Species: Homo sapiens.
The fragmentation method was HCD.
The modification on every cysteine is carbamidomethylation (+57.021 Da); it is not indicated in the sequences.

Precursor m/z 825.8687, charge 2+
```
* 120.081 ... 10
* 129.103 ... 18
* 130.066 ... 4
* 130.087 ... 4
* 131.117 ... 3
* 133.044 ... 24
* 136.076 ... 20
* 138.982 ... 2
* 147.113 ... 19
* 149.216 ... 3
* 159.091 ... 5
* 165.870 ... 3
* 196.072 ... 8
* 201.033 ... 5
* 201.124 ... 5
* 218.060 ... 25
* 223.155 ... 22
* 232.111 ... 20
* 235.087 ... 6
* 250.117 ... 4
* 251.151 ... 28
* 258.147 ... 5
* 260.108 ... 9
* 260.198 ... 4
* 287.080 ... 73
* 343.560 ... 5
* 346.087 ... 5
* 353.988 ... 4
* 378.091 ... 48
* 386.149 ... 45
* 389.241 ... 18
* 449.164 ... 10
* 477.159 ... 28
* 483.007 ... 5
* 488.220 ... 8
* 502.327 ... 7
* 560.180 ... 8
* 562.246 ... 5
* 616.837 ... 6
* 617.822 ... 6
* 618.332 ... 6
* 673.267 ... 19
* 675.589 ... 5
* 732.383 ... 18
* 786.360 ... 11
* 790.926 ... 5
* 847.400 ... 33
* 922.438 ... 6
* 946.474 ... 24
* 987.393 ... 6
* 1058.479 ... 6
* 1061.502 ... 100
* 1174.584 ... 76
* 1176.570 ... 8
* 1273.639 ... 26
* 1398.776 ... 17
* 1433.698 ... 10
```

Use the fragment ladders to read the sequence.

Precursor at m/z 825.8687 and 2+, hence neutral mass 1649.723 Da.

Stepping through the y ions from the C-terminus, beginning from water plus a proton (19.018):
y1 147.113: +128.095 = K
y3 389.241: +242.128 = a gap, perhaps E + L/I, or K + N
y4 502.327: +113.086 = L/I
y6 732.383: +230.056 = perhaps D + D
y7 847.400: +115.017 = D
y8 946.474: +99.074 = V
y9 1061.502: +115.028 = D
y10 1174.584: +113.082 = L/I
y12 1433.698: +259.114 = a gap, perhaps C(+57.02) + V, or M + Q
From: last y ion; to: whole peptide (MH+); difference: 217.03 = a gap, perhaps C(+57.02) + G

b series, reading in from the N-terminus, initial value a proton (1.007):
b2 218.060: +217.053 = a gap, perhaps C(+57.02) + G
b3 378.091: +160.031 = C(+57.02)
b4 477.159: +99.068 = V

These steps get as far as (217.053 Da)CVLDVD(230.056 Da)L(242.128 Da)K, leaving the gaps open. Mass does not tell L from I, so L stands for either.

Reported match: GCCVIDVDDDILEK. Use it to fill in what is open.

The gap of 217.053 is GC(+57.02), calculated 217.052.
The gap of 230.056 is DD, calculated 230.054.
The gap of 242.128 is LE, calculated 242.127.
The whole peptide comes to 1649.728 Da, against 1649.723 measured.

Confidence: secure, 99%
Interpreted peaks: y1-H2O+ 129.103, y1-NH3+ 130.087, imm C(cam) 133.044, y1+ 147.113, b2+ 218.060, internal CV-CO 232.111, y2-H2O+ 258.147, internal CV 260.108, internal DDD 346.087, b3+ 378.091, y3+ 389.241, a4+ 449.164, b4+ 477.159, internal CVID 488.220, y4+ 502.327, y6+ 732.383, y7+ 847.400, y8+ 946.474, y9+ 1061.502, y10+ 1174.584, y12+ 1433.698